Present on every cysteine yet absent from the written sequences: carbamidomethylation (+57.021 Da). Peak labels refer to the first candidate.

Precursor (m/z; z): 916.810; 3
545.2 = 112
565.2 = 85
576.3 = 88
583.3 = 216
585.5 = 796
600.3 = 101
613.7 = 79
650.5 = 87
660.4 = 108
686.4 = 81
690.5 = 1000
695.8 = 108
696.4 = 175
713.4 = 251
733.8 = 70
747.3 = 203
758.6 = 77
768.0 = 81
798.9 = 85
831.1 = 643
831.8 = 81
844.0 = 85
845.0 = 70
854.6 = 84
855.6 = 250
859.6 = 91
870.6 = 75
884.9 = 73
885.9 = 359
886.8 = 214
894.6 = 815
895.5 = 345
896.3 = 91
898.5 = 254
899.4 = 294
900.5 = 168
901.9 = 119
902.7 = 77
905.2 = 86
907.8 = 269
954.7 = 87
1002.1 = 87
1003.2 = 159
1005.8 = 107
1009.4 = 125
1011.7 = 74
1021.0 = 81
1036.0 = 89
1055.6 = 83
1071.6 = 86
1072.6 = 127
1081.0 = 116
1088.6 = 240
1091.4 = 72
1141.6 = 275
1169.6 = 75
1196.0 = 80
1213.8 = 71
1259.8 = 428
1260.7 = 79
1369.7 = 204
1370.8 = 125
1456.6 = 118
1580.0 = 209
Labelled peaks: y4 = 545.2, y10++ = 585.5, y5 = 660.4, y12++ = 690.5, b13++ = 733.8, y13++ = 747.3, y15++ = 831.1, y16++ = 894.6, y9-NH3 = 1055.6, b9-NH3 = 1071.6, y9 = 1072.6, b9 = 1088.6, y10 = 1169.6, y22++ = 1259.8, b12 = 1369.7, b12 isotope = 1370.8, b14 = 1580.0
Best match: VMEDEELNQPAIPLPPTTLDELRK
Conf.: 0.90
PTMs: none
Intensity explained: 46%
Species: Trypanosoma brucei
Neutral mass: 2747.408 Da

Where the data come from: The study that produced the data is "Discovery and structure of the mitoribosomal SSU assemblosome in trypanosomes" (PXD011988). Species: Trypanosoma brucei brucei TREU927. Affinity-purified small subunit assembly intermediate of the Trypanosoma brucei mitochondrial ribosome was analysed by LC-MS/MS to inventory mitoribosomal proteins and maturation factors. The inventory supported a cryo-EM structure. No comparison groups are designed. Recorded for this sample: strain: TREU927; material: affinity-purified mitoribosomal small subunit assembly intermediate. Enzymatic digestion was performed using trypsin. Tandem mass spectra were obtained on LTQ Orbitrap Elite. Fragments were measured at unit resolution, so match them within 0.5 m/z.